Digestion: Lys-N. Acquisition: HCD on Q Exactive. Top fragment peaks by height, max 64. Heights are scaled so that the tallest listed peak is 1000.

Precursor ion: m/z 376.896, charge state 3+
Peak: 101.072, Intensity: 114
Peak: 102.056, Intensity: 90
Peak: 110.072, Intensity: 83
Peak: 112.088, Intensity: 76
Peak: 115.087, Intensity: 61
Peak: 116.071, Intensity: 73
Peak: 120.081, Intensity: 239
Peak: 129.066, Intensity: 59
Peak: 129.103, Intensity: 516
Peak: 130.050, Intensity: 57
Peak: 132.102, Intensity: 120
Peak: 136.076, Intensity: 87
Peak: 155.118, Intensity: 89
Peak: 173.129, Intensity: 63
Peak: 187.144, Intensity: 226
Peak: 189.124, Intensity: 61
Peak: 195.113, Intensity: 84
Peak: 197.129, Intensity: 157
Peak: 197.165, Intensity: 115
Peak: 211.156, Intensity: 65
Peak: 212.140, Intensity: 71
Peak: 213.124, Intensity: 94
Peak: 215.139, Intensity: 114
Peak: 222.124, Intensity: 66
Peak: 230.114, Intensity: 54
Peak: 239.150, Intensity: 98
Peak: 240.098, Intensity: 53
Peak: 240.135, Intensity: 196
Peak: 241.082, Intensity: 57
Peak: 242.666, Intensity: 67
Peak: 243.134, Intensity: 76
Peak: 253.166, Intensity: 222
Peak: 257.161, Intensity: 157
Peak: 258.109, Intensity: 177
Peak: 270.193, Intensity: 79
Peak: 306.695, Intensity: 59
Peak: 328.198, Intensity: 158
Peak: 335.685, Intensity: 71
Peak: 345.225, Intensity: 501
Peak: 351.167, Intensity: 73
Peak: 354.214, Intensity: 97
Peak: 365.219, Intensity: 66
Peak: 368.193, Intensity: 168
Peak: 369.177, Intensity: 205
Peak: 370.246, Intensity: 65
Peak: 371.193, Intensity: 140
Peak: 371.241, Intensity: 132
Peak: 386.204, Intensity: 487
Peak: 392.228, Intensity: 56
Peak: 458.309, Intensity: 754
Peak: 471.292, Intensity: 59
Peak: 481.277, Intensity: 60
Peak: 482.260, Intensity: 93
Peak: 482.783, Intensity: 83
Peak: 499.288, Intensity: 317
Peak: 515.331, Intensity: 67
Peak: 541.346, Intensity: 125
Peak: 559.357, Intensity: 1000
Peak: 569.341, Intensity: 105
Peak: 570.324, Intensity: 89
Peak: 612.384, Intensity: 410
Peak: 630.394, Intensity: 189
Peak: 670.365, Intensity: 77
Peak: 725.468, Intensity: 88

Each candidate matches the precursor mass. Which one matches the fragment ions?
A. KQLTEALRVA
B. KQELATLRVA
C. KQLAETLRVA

B, that is, KQELATLRVA. b and y ions matched in the spectrum: 6 for A, 9 for B and 7 for C.

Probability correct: 0.99
Fragment assignments: 101.072 [imm. Q] | 102.056 [imm. E] | 112.088 [imm. R-NH3] | 187.144 [int TL-CO] | 189.124 [y2] | 197.129 [int TL-H2O] | 215.139 [int TL] | 230.114 [int QE-CO] | 239.150 [b2-H2O] | 240.098 [int QE-H2O] | 240.135 [b2-NH3] | 243.134 [int EL] | 257.161 [b2] | 258.109 [int QE] | 270.193 [int LR] | 306.695 [y6-H2O^2+] | 328.198 [y3-NH3] | 345.225 [y3] | 368.193 [b3-H2O] | 369.177 [b3-NH3] | 371.193 [int QEL] | 371.241 [int TLR] | 386.204 [b3] | 458.309 [y4] | 471.292 [a4] | 481.277 [b4-H2O] | 482.260 [b4-NH3] | 499.288 [b4] | 541.346 [y5-H2O] | 559.357 [y5] | 570.324 [b5] | 612.384 [y6-H2O] | 630.394 [y6] | 725.468 [y7-H2O]